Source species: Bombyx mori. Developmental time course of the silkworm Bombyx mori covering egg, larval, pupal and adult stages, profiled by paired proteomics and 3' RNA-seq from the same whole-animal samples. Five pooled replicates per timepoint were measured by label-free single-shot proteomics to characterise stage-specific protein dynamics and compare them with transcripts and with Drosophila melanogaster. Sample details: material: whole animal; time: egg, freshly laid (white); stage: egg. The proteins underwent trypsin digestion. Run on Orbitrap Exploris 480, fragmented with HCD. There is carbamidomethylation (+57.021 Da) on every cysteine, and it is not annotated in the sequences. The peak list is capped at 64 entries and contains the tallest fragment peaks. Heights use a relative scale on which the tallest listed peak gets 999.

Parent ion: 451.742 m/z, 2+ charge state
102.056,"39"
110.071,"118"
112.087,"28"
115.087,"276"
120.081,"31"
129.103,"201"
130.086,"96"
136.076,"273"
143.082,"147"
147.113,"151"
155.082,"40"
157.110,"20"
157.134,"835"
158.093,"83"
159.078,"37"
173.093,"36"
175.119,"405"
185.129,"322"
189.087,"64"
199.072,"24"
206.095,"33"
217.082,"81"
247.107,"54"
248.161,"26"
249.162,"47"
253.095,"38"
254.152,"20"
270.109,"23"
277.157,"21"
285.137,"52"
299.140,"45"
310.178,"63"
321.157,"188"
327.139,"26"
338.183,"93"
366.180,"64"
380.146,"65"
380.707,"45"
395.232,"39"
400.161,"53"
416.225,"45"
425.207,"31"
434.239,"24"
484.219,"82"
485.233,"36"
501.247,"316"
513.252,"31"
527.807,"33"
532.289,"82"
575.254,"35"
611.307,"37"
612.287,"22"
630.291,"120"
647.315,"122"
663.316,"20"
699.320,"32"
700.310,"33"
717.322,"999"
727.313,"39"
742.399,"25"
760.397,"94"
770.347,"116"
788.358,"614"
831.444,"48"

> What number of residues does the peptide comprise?
8 amino acid residues.

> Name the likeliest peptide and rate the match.
AALDHFTK (high)

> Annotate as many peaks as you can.
115.087 a2; 129.103 y1-18; 147.113 y1; 143.082 b2; 647.315 y5; 630.291 y5-17; 110.071 imm(H); 130.086 y1-17; 760.397 y6; 532.289 y4; 831.444 y7; 416.225 y7^2; 380.707 y6^2; 395.232 y3; 120.081 imm(F); 248.161 y2; 742.399 y6-18